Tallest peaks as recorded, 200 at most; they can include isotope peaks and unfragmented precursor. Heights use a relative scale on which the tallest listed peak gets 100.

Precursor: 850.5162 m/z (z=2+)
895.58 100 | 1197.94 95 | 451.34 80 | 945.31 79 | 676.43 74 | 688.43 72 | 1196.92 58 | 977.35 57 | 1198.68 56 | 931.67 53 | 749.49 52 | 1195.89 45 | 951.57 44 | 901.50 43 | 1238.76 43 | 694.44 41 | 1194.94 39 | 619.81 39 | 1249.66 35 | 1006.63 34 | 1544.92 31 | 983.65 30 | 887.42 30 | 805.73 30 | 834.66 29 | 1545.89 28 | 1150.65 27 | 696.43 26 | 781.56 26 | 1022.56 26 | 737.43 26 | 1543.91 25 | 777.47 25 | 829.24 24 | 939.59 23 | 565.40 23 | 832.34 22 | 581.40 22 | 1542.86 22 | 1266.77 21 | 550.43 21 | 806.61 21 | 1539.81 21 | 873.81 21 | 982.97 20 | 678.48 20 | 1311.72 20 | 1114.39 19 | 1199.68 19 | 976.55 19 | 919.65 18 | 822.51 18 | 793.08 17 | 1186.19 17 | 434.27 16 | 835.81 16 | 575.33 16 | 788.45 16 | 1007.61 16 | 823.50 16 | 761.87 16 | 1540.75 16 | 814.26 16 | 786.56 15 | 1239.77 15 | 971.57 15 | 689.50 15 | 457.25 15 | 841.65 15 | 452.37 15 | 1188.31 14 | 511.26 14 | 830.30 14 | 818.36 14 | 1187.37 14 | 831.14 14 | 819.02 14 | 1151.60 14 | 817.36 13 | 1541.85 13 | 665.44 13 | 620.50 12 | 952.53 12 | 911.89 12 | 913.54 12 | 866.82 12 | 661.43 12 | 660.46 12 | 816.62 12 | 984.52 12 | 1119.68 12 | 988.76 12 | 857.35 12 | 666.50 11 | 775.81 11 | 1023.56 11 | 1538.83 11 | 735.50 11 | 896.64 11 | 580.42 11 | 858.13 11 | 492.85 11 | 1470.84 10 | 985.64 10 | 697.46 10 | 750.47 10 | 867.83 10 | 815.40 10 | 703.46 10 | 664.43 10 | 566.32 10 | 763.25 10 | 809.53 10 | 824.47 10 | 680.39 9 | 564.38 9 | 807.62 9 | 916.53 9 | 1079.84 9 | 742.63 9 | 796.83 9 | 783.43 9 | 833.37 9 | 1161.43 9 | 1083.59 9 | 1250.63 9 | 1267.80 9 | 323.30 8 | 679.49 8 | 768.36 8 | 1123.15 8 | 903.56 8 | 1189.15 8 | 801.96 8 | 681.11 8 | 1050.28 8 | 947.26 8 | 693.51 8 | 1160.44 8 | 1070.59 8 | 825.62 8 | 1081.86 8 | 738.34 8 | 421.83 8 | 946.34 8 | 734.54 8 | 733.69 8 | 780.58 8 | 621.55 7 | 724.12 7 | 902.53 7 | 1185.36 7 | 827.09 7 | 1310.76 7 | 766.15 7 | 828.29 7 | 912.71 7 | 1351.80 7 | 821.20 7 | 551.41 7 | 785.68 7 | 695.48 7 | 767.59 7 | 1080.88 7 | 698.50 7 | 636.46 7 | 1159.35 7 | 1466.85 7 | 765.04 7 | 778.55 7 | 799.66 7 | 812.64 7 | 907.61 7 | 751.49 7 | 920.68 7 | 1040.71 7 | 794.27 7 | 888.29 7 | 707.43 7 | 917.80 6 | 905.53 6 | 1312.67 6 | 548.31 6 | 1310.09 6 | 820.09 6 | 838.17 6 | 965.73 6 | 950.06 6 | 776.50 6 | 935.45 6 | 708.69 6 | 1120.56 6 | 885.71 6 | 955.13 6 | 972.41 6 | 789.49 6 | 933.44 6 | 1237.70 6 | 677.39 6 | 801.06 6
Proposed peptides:
  [TMTpro]-EFISAVAQVK[TMTpro] | secure, 99%
PTMs: a TMTpro tag on the N-terminus and a TMTpro tag on K10
Elemental formula: C66[13C]14H132N14[15N]4O21
Error: +0.8 ppm
Matched intensity: 23%
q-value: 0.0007
Order not fixed by the main ion series: A5-V6
What each peak is: 451.34 y1, 550.43 y2, 678.48 y3, 749.49 y4, 919.65 y6, 1006.63 y7, 1119.68 y8, 1266.77 y9, 434.27 b1, 581.40 b2, 694.44 b3, 781.56 b4, 951.57 b6, 1022.56 b7, 1150.65 b8, 1249.66 b9, 660.46 y3-H2O, 661.43 y3-NH3, 676.43 b3-H2O, 841.65 parent-H2O^2, 452.37 y1 iso1, 551.41 y2 iso1, 677.39 b3-H2O iso1, 679.49 y3 iso1, 695.48 b3 iso1, 750.47 y4 iso1, 920.68 y6 iso1, 952.53 b6 iso1, 1007.61 y7 iso1, 1023.56 b7 iso1, 1120.56 y8 iso1, 1151.60 b8 iso1, 1250.63 b9 iso1, 1267.80 y9 iso1

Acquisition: The sample analysed here came from Homo sapiens. Sample conditions: material: retina (macular punch inferior to fovea); mixed in multiplex: post-mortem interval 12 h and 18 h, 7 donors; fraction: high pH fraction 32% acetonitrile. The digest was prepared with trypsin. For these measurements the instrument was Orbitrap Eclipse and fragmentation was done by CID. Fragment m/z values are accurate only to about 0.5.